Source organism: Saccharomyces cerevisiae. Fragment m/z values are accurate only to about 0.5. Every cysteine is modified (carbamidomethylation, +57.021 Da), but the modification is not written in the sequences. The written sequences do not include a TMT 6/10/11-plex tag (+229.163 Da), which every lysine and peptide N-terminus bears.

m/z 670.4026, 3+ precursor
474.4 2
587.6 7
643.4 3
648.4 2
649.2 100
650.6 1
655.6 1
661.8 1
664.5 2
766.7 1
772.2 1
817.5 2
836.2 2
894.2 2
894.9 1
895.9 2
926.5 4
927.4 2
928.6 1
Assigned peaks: none made
Call: no reliable match